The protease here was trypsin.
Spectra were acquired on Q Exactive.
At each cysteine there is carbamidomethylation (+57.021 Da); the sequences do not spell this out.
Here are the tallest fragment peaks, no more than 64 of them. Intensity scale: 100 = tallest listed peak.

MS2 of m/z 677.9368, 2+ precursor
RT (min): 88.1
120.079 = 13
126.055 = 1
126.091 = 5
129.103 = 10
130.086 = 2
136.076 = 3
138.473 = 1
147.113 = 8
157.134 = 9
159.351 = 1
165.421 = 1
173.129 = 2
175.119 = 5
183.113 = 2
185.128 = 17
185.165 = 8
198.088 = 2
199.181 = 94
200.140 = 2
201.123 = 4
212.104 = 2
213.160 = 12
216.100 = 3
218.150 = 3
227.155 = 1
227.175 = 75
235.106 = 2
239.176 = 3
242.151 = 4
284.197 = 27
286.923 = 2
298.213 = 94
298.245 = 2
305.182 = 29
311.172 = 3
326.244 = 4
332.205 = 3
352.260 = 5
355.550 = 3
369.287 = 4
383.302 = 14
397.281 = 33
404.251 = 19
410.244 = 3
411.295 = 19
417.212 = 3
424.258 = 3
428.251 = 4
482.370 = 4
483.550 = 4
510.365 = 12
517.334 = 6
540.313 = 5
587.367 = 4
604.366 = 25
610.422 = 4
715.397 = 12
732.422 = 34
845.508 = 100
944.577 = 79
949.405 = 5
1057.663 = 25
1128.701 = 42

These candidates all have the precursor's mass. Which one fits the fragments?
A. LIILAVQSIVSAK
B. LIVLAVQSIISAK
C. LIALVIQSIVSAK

Option C. Series b and y, matched ions: 9 for A, 8 for B and 15 for C.

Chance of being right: 99%
Annotated peaks: 147.113 -> y1 | 218.150 -> y2 | 305.182 -> y3 | 404.251 -> y4 | 517.334 -> y5 | 604.366 -> y6 | 732.422 -> y7 | 845.508 -> y8 | 944.577 -> y9 | 1057.663 -> y10 | 1128.701 -> y11 | 227.175 -> b2 | 298.213 -> b3 | 411.295 -> b4 | 510.365 -> b5 | 129.103 -> y1-H2O | 130.086 -> y1-NH3 | 200.140 -> y2-H2O | 201.123 -> y2-NH3 | 715.397 -> y7-NH3 | 199.181 -> a2 | 383.302 -> a4 | 482.370 -> a5 | 157.134 -> int. IA-CO | 185.128 -> int. IA | 185.165 -> int. LV-CO | 198.088 -> int. QS-H2O | 213.160 -> int. LV | 216.100 -> int. QS | 242.151 -> int. IQ | 284.197 -> int. ALV | 326.244 -> int. LVI | 397.281 -> int. IALV | 428.251 -> int. VIQS